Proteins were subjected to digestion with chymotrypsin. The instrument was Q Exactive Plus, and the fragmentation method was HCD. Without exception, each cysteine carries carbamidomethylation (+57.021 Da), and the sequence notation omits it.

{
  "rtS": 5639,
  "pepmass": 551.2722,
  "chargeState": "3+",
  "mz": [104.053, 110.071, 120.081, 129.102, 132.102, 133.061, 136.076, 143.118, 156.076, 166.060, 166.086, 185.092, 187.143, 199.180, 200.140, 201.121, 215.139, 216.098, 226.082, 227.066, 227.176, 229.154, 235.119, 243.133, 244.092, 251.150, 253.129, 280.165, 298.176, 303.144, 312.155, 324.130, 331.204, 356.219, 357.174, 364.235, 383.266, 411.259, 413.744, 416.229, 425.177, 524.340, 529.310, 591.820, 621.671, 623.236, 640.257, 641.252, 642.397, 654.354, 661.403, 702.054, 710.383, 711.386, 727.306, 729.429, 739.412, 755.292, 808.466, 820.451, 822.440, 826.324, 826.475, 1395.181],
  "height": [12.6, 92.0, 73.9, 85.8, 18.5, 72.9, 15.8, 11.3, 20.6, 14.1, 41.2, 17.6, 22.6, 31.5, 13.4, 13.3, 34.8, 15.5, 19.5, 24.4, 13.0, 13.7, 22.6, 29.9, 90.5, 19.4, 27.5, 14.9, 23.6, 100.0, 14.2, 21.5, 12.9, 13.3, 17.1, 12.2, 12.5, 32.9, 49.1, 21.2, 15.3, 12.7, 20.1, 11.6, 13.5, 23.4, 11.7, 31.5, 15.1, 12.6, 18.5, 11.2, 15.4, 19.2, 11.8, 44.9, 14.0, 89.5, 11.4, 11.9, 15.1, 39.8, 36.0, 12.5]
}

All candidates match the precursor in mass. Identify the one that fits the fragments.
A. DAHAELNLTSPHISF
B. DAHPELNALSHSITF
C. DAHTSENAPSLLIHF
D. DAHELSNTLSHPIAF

Candidate C. The b and y ion matches total 2 for A, 2 for B, 13 for C and 2 for D.

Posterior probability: 99%
Explained peaks:
imm(H) 110.071
imm(F) 120.081
y1+ 166.086
int. PS 185.092
int. LL-CO 199.180
int. SL 201.121
int. EN-CO 216.098
int. EN-H2O 226.082
int. LL 227.176
int. EN 244.092
int. IH 251.150
int. PSL-H2O 280.165
int. PSL 298.176
y2+ 303.144
b3+ 324.130
int. LIH 364.235
int. PSLL 411.259
y7++ 413.744
y3+ 416.229
b4+ 425.177
int. PSLLI 524.340
y4+ 529.310
b6-H2O+ 623.236
b6+ 641.252
y5+ 642.397
int. PSLLIH 661.403
y6+ 729.429
b7+ 755.292
y7-H2O+ 808.466
b8+ 826.324
y7+ 826.475